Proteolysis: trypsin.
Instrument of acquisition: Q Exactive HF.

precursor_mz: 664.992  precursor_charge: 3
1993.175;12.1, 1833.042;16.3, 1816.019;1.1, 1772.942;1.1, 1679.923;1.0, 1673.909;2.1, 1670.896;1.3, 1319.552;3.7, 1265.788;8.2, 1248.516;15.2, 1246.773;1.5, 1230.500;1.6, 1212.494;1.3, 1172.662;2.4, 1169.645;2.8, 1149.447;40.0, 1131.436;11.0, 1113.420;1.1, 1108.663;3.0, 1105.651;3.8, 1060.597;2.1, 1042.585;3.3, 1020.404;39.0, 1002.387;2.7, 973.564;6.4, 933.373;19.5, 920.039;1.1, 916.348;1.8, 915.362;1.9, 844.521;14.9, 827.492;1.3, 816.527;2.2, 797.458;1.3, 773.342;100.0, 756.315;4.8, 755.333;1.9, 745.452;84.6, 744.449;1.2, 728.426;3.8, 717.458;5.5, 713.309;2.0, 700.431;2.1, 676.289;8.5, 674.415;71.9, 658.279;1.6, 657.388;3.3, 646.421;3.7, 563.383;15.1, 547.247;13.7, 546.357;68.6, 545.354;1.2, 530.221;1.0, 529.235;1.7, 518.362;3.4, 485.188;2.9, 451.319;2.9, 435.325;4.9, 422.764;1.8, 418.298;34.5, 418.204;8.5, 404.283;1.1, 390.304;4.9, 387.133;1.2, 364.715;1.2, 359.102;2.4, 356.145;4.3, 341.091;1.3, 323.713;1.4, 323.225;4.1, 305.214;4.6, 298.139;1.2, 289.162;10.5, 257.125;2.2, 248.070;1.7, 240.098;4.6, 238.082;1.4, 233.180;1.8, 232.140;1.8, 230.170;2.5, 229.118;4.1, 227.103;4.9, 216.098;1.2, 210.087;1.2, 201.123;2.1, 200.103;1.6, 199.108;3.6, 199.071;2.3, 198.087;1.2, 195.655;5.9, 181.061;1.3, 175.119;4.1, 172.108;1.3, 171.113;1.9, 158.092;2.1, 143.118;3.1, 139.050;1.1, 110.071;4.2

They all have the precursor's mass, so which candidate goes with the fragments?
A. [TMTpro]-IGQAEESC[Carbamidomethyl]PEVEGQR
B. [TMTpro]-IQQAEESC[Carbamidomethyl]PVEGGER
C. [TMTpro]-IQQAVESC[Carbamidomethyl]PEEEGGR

Choice C ([TMTpro]-IQQAVESC[Carbamidomethyl]PEEEGGR).

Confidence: 0.99
Peak identities:
143.12: int(AV-CO)
158.09: y1-NH3
171.11: int(AV)
172.11: int(QA-CO)
175.12: y1
199.11: int(PE-CO)
200.10: int(QA)
201.12: int(VE-CO)
227.10: int(PE)
229.12: int(VE)
232.14: y2
248.07: int(SC[Carbamidomethyl])
257.13: int(QQ)
289.16: y3
305.21: intact tag
356.15: int(PEE)
387.13: int(C[Carbamidomethyl]PE)
390.30: a1
418.20: y4
418.30: b1
485.19: int(PEEE)
518.36: a2
529.24: y5-H2O
530.22: y5-NH3
546.36: b2
547.25: y5
646.42: a3
657.39: b3-NH3
658.28: y6-H2O
674.42: b3
676.29: y6
717.46: a4
728.43: b4-NH3
745.45: b4
755.33: y7-H2O
756.32: y7-NH3
773.34: y7
816.53: a5
827.49: b5-NH3
844.52: b5
915.36: y8-H2O
916.35: y8-NH3
933.37: y8
973.56: b6
1002.39: y9-H2O
1020.40: y9
1042.59: b7-H2O
1060.60: b7
1131.44: y10-H2O
1149.45: y10
1230.50: y11-H2O
1248.52: y11
1319.55: y12